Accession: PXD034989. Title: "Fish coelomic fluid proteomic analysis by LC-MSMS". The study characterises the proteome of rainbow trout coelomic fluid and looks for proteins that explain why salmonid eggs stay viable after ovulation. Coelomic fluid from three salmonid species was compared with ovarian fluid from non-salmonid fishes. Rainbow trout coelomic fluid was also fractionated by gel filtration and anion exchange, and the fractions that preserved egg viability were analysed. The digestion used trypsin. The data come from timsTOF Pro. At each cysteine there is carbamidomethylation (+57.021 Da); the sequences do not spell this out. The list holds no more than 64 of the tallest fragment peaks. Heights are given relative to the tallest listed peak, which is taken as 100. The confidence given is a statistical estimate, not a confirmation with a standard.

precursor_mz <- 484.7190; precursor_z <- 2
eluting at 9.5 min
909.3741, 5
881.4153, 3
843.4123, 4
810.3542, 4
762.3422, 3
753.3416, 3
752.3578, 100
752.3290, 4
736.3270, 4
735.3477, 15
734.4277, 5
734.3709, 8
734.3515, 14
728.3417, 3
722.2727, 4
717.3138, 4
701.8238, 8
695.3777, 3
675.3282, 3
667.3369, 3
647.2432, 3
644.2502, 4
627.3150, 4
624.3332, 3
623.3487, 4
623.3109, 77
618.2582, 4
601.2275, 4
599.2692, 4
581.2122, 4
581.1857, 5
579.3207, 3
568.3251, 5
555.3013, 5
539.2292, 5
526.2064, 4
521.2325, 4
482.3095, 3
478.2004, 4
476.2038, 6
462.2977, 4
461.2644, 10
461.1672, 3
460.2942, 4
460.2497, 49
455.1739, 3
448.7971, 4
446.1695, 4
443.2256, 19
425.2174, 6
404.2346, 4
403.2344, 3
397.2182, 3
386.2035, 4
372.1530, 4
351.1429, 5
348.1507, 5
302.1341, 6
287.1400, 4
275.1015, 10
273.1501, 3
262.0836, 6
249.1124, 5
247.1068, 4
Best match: SEEYGVER
Conf.: very strong
Modified residues: none | Elemental formula: C40H61N11O17 | Monoisotopic mass: 967.4247 Da | Error: -1.3 ppm | Explained intensity: 53% | Cleavages seen: 5 of 7 | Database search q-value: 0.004
Peak labels: 287.1400 = y2-NH3 | 386.2035 = y3-NH3 | 403.2344 = y3 | 443.2256 = y4-NH3 | 460.2497 = y4 | 476.2038 = parent-NH3²⁺ | 623.3109 = y5 | 734.3515 = y6-H2O | 752.3578 = y6 | 881.4153 = y7